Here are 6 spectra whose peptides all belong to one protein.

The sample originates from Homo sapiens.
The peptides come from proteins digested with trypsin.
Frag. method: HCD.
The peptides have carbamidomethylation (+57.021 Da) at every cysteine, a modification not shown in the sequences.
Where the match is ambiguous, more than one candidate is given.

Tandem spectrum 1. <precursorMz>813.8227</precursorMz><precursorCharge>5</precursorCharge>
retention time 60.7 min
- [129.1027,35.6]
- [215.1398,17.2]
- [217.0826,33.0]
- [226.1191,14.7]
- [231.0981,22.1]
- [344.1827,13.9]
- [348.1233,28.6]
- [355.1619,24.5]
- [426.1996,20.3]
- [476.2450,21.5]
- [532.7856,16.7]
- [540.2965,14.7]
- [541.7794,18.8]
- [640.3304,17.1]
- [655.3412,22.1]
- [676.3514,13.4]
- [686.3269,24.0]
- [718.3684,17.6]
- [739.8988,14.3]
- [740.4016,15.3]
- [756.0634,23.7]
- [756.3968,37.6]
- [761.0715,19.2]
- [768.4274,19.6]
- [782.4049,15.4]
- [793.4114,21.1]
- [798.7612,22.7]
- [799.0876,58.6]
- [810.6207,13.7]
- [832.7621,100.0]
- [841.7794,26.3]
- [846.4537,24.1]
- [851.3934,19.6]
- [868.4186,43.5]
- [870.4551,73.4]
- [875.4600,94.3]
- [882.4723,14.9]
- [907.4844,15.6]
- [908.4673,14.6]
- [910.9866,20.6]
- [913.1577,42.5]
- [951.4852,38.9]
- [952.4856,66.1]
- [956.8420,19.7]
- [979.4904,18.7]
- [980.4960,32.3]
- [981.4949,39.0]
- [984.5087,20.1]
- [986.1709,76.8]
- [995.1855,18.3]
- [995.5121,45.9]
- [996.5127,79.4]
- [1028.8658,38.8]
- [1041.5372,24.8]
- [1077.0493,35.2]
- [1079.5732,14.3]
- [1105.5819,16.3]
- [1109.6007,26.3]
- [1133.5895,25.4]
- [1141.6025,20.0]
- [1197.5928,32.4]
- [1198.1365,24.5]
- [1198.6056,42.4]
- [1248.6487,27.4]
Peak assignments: y21 3+ (832.7621); b10 (996.5127); y25 3+ (986.1709); y22 3+ (870.4551); y24 3+ (952.4856); y20 3+ (799.0876); y7 (951.4852); y19 3+ iso1 (756.3968); y18 2+ (1077.0493); internal TD (217.0826); internal TDM (348.1233); y21 2+ (1248.6487); b11 (1109.6007); y19 2+ (1133.5895); y17 2+ (1041.5372); internal PQE (355.1619); y14 2+ (846.4537); y5 (686.3269); y19 3+ (756.0634); b6 (655.3412); internal ET (231.0981); y7 2+ (476.2450); y15 2+ (910.9866); internal APQE (426.1996); y16 2+ (984.5087); b7 (768.4274); b10-NH3 (979.4904); y18 3+ (718.3684); internal TL (215.1398); y8 2+ (532.7856); y13 2+ (782.4049); b8 (882.4723); internal PQ (226.1191); internal ETL (344.1827)
Match: KAPQETLNGGITDMLTELANFEKNVSQAIHKYNAYR
Assignment confidence: secure

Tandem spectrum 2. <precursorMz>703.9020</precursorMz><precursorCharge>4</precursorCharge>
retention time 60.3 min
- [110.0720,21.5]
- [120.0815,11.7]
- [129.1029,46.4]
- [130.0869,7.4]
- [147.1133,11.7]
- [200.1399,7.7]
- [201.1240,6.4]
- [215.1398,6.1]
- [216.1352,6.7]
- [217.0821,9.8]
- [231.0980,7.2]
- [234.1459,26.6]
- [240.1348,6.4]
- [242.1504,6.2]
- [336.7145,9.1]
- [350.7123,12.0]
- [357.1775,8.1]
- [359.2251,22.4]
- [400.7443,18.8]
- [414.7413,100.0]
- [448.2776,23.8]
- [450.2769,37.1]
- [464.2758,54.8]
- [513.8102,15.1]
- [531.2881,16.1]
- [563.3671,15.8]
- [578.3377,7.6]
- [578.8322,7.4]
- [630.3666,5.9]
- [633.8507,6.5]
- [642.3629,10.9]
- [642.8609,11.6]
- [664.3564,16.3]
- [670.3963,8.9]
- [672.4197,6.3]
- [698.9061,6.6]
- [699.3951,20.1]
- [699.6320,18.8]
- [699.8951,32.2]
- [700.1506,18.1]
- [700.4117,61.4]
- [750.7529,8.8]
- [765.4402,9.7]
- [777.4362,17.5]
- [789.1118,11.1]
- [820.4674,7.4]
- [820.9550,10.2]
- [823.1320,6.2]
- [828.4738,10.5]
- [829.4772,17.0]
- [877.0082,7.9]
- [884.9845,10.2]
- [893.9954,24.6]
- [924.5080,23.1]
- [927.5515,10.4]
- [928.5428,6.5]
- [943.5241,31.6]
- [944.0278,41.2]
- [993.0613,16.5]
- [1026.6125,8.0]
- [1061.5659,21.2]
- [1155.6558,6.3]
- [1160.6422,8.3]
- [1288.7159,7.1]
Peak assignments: b7 2+ (414.7413); b6 (700.4117); b8 2+ (464.2758); y1-H2O (129.1029); y16 2+ iso1 (944.0278); b4 (450.2769); y12-H2O 2+ (699.8951); y16 2+ (943.5241); y2 (234.1459); y15 2+ (893.9954); y4 (448.2776); y8 (924.5080); imm H (110.0720); y9 (1061.5659); p-H2O 4+ (699.3951); y7 (777.4362); y14 2+ (829.4772); y17 2+ (993.0613); y6 (664.3564); y9 2+ (531.2881); b9 2+ (513.8102); b6 2+ (350.7123); y1 (147.1133); imm F (120.0815); b11 2+ iso1 (642.8609); b20 3+ (789.1118); b11 2+ (642.3629); b7 (828.4738); b8 (927.5515); y15-H2O 2+ (884.9845); y14-NH3 2+ (820.9550); internal TD (217.0821); y13 2+ (765.4402); y10 (1160.6422); internal VEQ (357.1775); b9 (1026.6125); b10 2+ (578.3377); y1-NH3 (130.0869); y14-H2O 2+ (820.4674); y11 (1288.7159); y2-H2O (216.1352); b12 2+ (698.9061); b11-NH3 2+ (633.8507); internal LS (201.1240); b10 (1155.6558); a6 (672.4197); internal QL (242.1504); internal IT (215.1398); b16 3+ (630.3666)
Match: (pyro)-QPKLLHQVVEQLQKVHFITDTLSK
Assignment confidence: secure

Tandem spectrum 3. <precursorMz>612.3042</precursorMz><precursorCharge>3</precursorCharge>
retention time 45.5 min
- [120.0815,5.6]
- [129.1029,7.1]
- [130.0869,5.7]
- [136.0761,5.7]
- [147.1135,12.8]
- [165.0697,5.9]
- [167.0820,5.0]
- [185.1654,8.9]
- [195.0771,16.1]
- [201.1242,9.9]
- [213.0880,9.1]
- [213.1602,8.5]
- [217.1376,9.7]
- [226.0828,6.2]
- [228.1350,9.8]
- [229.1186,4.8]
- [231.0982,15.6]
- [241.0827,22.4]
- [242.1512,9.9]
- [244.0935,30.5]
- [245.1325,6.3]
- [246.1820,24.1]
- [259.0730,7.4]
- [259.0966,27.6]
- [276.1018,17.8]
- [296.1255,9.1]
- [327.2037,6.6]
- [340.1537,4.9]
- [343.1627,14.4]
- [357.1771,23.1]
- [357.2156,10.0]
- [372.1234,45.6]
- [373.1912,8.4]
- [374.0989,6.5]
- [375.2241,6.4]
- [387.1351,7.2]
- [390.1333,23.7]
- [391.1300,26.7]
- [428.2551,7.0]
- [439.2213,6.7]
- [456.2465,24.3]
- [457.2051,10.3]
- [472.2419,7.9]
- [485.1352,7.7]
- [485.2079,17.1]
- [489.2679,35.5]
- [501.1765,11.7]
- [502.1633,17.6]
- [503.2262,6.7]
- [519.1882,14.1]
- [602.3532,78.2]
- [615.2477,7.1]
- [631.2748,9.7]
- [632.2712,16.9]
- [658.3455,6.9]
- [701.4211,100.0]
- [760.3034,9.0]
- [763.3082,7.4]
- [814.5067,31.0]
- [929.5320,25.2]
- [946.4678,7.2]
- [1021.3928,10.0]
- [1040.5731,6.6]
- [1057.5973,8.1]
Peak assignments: y6 (701.4211); y5 (602.3532); b3-H2O (372.1234); y4 (489.2679); y7 (814.5067); internal QD (244.0935); b2 (259.0966); internal M(ox)QD (391.1300); y8 (929.5320); internal QDIV (456.2465); y2 (246.1820); b3 (390.1333); internal QDI (357.1771); b2-H2O (241.0827); internal QM(ox) (276.1018); b4-H2O (485.2079); a2 (231.0982); internal NEV (343.1627); internal QM(ox)QD (519.1882); y1 (147.1135); b8 (1021.3928); y3-H2O (357.2156); internal DI-CO (201.1242); internal LQ (242.1512); internal LN (228.1350); b5 (631.2748); internal ML-CO (217.1376); b6-H2O (760.3034); internal IV-CO (185.1654); internal IV (213.1602); internal MLQ (373.1912); y9 (1057.5973); y4-NH3 (472.2419); y1-H2O (129.1029); y9-NH3 (1040.5731); internal VLN (327.2037); y3 (375.2241); internal ML (245.1325); y1-NH3 (130.0869); internal DI (229.1186)
Match: EEMLQM(ox)QDIVLNEVK
Assignment confidence: secure

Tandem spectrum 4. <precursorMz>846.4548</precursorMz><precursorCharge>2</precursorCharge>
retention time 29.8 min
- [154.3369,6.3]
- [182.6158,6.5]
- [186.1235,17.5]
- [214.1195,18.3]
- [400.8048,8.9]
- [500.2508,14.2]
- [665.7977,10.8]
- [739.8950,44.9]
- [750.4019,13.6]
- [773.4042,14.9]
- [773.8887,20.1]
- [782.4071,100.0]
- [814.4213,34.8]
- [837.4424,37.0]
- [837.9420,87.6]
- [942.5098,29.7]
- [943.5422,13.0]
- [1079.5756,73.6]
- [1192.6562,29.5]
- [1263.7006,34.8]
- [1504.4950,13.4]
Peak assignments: p-NH3 2+ (837.9420); y8 (1079.5756); y12 2+ (739.8950); p-H2O 2+ (837.4424); y10 (1263.7006); y6 (814.4213); y7 (942.5098); y9 (1192.6562); b2 (214.1195); a2 (186.1235); b13 2+ (773.4042); b5 (500.2508); b7 (750.4019)
Match: NVSQAIHKYNAYRK
Assignment confidence: secure

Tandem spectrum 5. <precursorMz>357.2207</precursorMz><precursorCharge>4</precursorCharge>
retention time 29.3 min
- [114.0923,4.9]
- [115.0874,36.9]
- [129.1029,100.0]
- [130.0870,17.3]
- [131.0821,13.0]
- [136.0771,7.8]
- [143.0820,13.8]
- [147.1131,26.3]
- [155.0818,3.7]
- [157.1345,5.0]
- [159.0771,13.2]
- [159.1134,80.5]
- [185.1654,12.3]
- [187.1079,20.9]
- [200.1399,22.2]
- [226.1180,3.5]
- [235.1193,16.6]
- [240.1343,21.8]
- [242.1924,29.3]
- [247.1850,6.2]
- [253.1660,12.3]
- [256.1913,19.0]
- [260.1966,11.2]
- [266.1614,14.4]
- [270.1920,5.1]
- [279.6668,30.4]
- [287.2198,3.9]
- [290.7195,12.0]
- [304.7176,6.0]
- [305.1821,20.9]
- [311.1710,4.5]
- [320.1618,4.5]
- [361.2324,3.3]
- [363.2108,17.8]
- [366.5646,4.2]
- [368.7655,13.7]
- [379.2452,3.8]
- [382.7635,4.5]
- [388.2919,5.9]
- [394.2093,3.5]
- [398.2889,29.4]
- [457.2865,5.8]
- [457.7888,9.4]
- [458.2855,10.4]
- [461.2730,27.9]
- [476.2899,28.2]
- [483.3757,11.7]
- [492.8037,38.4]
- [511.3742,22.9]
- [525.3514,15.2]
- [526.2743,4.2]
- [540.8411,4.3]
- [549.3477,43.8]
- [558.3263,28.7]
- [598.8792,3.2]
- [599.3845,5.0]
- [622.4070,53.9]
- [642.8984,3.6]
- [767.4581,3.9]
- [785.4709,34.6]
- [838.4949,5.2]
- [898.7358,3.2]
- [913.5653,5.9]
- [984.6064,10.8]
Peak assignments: y1-H2O (129.1029); y5 (622.4070); y9 2+ (549.3477); y8 2+ (492.8037); a2 (115.0874); y6 (785.4709); internal IAKY (476.2899); y1 (147.1131); y1-NH3 (130.0870); y4 (525.3514); b2 (143.0820); y2 (260.1966); y8 (984.6064); imm Y (136.0771); y7 (913.5653); y3 (388.2919); y7 2+ (457.2865); b4-H2O (311.1710); y9-NH3 2+ (540.8411); y9 3+ (366.5646); internal HKI (379.2452); y10 2+ (598.8792)
Match: AASVIAKYPHKIK
Assignment confidence: secure

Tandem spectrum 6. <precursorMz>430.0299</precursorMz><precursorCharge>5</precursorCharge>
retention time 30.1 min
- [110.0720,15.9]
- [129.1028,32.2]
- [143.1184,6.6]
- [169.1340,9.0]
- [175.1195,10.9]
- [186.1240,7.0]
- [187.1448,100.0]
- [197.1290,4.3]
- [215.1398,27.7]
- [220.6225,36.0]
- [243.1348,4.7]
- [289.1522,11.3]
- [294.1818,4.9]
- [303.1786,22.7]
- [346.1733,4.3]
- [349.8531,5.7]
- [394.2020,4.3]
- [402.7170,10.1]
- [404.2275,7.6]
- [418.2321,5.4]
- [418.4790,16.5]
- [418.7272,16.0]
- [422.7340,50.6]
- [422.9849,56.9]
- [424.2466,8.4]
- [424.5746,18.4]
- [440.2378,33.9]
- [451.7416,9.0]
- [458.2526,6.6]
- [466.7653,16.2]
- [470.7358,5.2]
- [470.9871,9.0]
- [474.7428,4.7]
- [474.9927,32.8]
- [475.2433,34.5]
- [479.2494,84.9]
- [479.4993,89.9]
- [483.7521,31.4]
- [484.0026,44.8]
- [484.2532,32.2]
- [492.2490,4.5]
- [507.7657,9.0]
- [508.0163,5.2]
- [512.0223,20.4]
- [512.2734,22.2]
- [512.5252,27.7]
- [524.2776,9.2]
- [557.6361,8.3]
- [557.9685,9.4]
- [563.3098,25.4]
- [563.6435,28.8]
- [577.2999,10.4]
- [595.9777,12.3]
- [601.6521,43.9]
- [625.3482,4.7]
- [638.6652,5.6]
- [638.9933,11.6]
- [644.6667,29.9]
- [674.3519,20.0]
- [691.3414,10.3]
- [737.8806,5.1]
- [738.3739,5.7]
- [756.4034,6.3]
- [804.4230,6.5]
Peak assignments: a2 (187.1448); y14 3+ (601.6521); y3 2+ (220.6225); y3 (440.2378); y15 3+ (644.6667); y13 3+ iso1 (563.6435); b2 (215.1398); y13 3+ (563.3098); y2 (303.1786); y7 2+ (466.7653); imm H (110.0720); y4 2+ (289.1522); y1 (175.1195); y4 (577.2999); y5 (691.3414); y6 2+ (402.7170); y8 2+ (524.2776); y7-NH3 2+ (458.2526); y6 (804.4230); y8 3+ (349.8531); y5 2+ (346.1733); b2-H2O (197.1290); y6-NH3 2+ (394.2020)
Match: TLEDLRKNEDKLNHHQR
Assignment confidence: secure

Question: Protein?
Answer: DNA polymerase beta (POLB, P06746).

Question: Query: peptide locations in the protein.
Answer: KAPQETLNGGITDMLTELANFEKNVSQAIHKYNAYR (5-40), NVSQAIHKYNAYRK (28-41), AASVIAKYPHKIK (42-54), TLEDLRKNEDKLNHHQR (121-137), EEMLQMQDIVLNEVK (153-167), QPKLLHQVVEQLQKVHFITDTLSK (207-230).

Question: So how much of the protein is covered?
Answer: Sequence coverage: 106/335 residues, 32%.